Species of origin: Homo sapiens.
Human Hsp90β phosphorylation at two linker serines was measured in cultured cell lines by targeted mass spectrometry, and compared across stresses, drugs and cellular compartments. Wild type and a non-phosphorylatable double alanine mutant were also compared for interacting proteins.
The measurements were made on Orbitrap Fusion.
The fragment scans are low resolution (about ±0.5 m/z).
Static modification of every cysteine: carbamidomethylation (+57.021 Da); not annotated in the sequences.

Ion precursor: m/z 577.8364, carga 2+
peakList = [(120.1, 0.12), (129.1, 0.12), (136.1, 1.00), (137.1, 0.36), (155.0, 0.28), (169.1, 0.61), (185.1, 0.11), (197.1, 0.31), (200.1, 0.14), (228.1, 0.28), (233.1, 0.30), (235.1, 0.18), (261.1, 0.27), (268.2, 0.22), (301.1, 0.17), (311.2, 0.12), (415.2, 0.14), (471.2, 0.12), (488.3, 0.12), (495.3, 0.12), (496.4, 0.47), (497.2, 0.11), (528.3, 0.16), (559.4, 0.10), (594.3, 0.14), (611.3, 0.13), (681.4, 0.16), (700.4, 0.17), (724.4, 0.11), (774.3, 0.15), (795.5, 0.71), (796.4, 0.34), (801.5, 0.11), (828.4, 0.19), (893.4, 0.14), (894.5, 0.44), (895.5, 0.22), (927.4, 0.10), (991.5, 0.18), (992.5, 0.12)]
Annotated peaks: 155.0 -> y1+ +K(+8.01), 268.2 -> y2+ +L, 495.3 -> y4+ +NI, 594.3 -> y5+ +V, 681.4 -> y6+ +S, 795.5 -> y7+ +N, 894.5 -> y8+ +V, 991.5 -> y9+ +P, 496.4 -> y9++, 261.1 -> b2+ +YP, 774.3 -> b7+, 233.1 -> a2+, 796.4 -> y7+ M+1, 895.5 -> y8+ M+1, 992.5 -> y9+ M+1
Sequence: YPVNSVNILK(+8.01) 99%
Modifications: a heavy SILAC label on K10 | Formula: C47[13C]6H87N11[15N]2O15 | Precursor mass error: -0.4 ppm | Share of listed intensity explained: 44% | Cleavages seen: 9 of 9 | Protein: T-complex protein 1 subunit alpha (TCP1, P17987) | Observed mass: 1153.658 Da | Residues the ladder does not order: none